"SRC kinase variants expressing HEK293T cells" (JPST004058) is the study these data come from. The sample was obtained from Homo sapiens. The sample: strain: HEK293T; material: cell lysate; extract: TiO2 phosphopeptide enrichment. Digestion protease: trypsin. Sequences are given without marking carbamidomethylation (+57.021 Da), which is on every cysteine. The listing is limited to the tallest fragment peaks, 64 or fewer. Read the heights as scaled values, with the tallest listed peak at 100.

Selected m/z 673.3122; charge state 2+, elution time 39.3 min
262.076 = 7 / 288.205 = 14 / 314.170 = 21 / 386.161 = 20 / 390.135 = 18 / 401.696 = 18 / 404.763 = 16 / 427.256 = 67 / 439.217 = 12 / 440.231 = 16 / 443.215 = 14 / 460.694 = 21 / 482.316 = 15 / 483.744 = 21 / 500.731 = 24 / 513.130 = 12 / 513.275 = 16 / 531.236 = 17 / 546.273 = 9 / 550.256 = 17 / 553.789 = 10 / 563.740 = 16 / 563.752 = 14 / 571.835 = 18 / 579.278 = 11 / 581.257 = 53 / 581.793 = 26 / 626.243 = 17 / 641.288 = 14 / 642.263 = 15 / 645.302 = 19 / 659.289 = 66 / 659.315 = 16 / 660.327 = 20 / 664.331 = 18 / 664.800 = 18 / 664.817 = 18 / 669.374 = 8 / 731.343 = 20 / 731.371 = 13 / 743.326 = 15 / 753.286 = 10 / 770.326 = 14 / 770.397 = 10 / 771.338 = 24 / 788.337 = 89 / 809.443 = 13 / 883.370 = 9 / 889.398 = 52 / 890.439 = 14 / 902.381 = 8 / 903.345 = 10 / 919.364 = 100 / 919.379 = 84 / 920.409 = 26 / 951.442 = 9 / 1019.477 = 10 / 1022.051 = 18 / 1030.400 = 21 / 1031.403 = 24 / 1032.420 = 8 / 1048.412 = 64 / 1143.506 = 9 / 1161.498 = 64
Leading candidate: AILEMEQY(+79.97)IR
Estimated probability: 0.99
Alternative assignments: -
Mods: phosphorylation on Y8 | Calculated monoisotopic mass: 1344.6149 Da | Precursor error: -3.7 ppm | Matched intensity: 44% | Protein match: Non-structural maintenance of chromosomes element 1 homolog (NSMCE1, Q8WV22) | Observed mass: 1344.610 Da | Residues whose order the peaks leave open: A1-I2, I9-R10
Labelled peaks:
262.076 = 7 [?] / 288.205 = 14 [y2] / 314.170 = 21 [?] / 386.161 = 20 [y5-NH3++] / 390.135 = 18 [internal EME] / 401.696 = 18 [?] / 404.763 = 16 [?] / 427.256 = 67 [b4] / 439.217 = 12 [?] / 440.231 = 16 [?] / 443.215 = 14 [?] / 460.694 = 21 [?] / 482.316 = 15 [?] / 483.744 = 21 [?] / 500.731 = 24 [?] / 513.130 = 12 [?] / 513.275 = 16 [?] / 531.236 = 17 [y3] / 546.273 = 9 [?] / 550.256 = 17 [?] / 553.789 = 10 [?] / 563.740 = 16 [?] / 563.752 = 14 [?] / 571.835 = 18 [?] / 579.278 = 11 [?] / 581.257 = 53 [y8++] / 581.793 = 26 [?] / 626.243 = 17 [?] / 641.288 = 14 [?] / 642.263 = 15 [y4-NH3] / 645.302 = 19 [?] / 659.289 = 66 [y4] / 659.315 = 16 [?] / 660.327 = 20 [?] / 664.331 = 18 [?] / 664.800 = 18 [p-NH3++] / 664.817 = 18 [?] / 669.374 = 8 [?] / 731.343 = 20 [?] / 731.371 = 13 [?] / 743.326 = 15 [?] / 753.286 = 10 [?] / 770.326 = 14 [y5-H2O] / 770.397 = 10 [?] / 771.338 = 24 [?] / 788.337 = 89 [y5] / 809.443 = 13 [?] / 883.370 = 9 [?] / 889.398 = 52 [?] / 890.439 = 14 [?] / 902.381 = 8 [?] / 903.345 = 10 [?] / 919.364 = 100 [?] / 919.379 = 84 [y6] / 920.409 = 26 [?] / 951.442 = 9 [?] / 1019.477 = 10 [?] / 1022.051 = 18 [?] / 1030.400 = 21 [y7-H2O] / 1031.403 = 24 [y7-NH3] / 1032.420 = 8 [?] / 1048.412 = 64 [y7] / 1143.506 = 9 [y8-H2O] / 1161.498 = 64 [y8]